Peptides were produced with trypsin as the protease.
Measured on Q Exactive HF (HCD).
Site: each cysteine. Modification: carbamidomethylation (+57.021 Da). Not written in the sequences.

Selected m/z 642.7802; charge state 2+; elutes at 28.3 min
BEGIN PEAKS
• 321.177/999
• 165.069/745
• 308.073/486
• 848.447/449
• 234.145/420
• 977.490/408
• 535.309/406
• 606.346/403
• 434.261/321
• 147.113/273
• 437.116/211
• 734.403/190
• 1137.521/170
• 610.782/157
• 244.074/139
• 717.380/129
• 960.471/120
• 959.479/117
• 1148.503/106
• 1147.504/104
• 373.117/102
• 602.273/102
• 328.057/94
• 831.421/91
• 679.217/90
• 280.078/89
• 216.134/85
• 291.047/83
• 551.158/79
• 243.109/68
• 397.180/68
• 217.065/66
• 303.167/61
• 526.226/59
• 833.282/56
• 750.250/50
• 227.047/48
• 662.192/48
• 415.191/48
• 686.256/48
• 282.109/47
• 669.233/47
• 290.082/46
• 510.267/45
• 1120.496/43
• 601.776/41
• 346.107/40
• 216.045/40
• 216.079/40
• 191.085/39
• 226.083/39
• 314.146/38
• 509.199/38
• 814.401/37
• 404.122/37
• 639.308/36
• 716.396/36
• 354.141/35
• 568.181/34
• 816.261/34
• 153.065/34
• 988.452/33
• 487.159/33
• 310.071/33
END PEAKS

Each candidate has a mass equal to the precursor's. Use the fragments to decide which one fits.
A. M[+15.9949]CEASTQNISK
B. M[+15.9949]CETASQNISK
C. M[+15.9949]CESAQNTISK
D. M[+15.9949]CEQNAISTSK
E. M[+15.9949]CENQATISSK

Answer: E, M[+15.9949]CENQATISSK.

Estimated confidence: 99%
Identified fragments: y1 (147.113); y2-H2O (216.134); y2 (234.145); int. NQ (243.109); b2-CH4SO (244.074); a2 (280.078); int. CE (290.082); y3-H2O (303.167); b2 (308.073); int. NQA (314.146); y3 (321.177); b3-CH4SO (373.117); int. CEN (404.122); int. NQAT (415.191); y4 (434.261); b3 (437.116); b4-CH4SO (487.159); y5 (535.309); b4 (551.158); y6 (606.346); parent-CH4SO(2+) (610.782); b5-NH3 (662.192); b5 (679.217); b6-CH4SO (686.256); y7-H2O (716.396); y7-NH3 (717.380); y7 (734.403); b6 (750.250); y8-NH3 (831.421); y8 (848.447); y9-H2O (959.479); y9-NH3 (960.471); y9 (977.490); y10-NH3 (1120.496); y10 (1137.521)